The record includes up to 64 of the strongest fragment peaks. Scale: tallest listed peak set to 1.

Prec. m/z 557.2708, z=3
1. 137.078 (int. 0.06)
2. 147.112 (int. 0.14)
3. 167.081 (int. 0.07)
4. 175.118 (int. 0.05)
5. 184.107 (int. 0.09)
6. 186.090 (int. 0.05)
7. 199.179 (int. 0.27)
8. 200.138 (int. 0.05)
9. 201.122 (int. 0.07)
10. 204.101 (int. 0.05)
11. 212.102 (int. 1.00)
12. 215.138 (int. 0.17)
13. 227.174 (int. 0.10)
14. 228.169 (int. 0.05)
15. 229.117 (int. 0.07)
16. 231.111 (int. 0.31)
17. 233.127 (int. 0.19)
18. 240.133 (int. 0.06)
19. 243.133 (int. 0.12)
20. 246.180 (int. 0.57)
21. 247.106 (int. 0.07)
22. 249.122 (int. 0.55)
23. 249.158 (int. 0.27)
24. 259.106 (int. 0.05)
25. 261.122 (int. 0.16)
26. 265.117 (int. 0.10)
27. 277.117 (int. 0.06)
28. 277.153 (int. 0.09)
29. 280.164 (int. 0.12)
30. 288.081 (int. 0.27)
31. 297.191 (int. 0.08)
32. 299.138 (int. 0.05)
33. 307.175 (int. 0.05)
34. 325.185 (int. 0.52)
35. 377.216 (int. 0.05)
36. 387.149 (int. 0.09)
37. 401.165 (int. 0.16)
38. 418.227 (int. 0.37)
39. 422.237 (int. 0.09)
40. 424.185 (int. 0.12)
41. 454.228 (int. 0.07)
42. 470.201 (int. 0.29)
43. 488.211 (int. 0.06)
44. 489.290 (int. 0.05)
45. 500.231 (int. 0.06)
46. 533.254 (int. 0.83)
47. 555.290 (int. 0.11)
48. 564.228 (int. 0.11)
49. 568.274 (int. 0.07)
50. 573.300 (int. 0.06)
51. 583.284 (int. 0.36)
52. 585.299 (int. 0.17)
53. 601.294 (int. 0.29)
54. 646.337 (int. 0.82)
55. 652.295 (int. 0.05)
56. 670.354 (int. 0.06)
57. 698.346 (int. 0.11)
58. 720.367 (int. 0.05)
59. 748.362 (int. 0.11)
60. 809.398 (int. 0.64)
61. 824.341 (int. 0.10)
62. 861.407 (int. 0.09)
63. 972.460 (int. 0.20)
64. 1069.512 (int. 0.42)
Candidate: EFPNLPYYIDGDVK
Assignment confidence: very high
Modified residues: none
Formula: C79H112N16O24
Theoretical neutral mass: 1668.8035 Da
Error: -7.8 ppm
Explained intensity: 79%
Protein: Glutathione S-transferase class-mu 26 kDa isozyme (P08515)
Protein positions: 51-64
Precursor neutral mass: 1668.791 Da
Peak assignments: y1 (147.112); internal PN-CO (184.107); internal ID-CO (201.122); internal PN (212.102); y2-H2O (228.169); internal ID (229.117); internal PY-CO (233.127); y2 (246.180); a2 (249.122); internal YI-CO (249.158); b2-H2O (259.106); internal PY (261.122); b2 (277.117); internal YI (277.153); internal DGD (288.081); internal PNL (325.185); internal DGDV (387.149); internal IDGD (401.165); y4 (418.227); internal PNLP (422.237); internal PYY (424.185); b4-H2O (470.201); b4 (488.211); y5 (533.254); a5 (573.300); b5-H2O (583.284); internal PNLPY (585.299); b5 (601.294); y6 (646.337); internal PYYID (652.295); a6 (670.354); b6 (698.346); internal PNLPYY (748.362); y7 (809.398); b7 (861.407); y8 (972.460); y9 (1069.512)

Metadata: Sample from Mus musculus. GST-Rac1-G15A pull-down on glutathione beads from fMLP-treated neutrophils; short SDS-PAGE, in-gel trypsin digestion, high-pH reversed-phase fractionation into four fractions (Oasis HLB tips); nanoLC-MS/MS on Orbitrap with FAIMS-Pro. Sample conditions: material: neutrophils; treatment: fMLP; bait GST-Rac1-G15A; extract: GST-Rac1-G15A pull-down, high-pH reversed-phase fractions. Digestion protease: trypsin. Which instrument and fragmentation? Orbitrap Fusion Lumos and HCD.